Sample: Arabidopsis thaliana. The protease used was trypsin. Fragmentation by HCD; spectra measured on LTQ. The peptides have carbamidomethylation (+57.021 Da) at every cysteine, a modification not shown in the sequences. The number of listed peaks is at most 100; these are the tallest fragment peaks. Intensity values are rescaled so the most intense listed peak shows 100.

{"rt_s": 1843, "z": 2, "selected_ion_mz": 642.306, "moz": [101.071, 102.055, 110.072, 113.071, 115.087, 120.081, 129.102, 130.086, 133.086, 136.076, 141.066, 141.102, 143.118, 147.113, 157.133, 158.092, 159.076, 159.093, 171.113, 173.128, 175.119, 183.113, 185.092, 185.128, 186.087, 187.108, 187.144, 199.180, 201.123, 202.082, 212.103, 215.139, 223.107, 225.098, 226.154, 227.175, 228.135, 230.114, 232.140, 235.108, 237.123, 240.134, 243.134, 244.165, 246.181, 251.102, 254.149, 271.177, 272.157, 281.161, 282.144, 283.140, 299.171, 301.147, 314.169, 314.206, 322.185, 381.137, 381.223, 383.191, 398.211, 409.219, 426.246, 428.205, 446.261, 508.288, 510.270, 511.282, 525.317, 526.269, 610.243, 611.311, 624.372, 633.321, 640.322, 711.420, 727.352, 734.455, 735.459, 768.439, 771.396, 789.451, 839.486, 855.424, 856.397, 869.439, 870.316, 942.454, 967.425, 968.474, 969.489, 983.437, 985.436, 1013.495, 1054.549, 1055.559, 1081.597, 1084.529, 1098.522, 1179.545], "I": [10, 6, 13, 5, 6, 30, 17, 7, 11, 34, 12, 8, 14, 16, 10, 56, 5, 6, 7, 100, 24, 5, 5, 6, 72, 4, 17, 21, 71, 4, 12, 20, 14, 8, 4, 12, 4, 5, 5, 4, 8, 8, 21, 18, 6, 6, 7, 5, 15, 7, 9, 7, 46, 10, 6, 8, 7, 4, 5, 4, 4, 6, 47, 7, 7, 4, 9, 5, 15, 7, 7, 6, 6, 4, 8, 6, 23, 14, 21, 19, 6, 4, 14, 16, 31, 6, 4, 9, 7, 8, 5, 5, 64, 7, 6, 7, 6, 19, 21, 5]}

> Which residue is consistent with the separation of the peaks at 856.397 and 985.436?
It works out to 129.039, which fits glutamate (E) (residue mass 129.043).

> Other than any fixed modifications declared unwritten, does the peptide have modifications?
Negative.

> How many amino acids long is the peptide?
Residues: 11.

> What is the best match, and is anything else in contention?
#1 NAIEESNGFFR (firm, 99%)

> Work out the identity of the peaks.
imm(E) = 102.055, imm(F) = 120.081, a2 = 158.092, a2 13C = 159.093, y1 = 175.119, b2 = 186.087, a3 = 271.177, b3-H2O = 281.161, b3-NH3 = 282.144, b3 = 299.171, int AIE = 314.169, y2 = 322.185, y5 = 640.322, y6 = 727.352, y7 = 856.397, y8-H2O = 967.425, y8 = 985.436, y9 = 1098.522

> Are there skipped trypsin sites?
Zero.

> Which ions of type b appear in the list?
b2 and b3.

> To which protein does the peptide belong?
Phosphoserine aminotransferase 1, chloroplastic (PSAT1, Q96255), residues 345 to 355 (other genes whose proteins hold it: 2).

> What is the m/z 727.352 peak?
mz=727.352; ion=y6; description=the last 6 residues (SNGFFR), charge 1+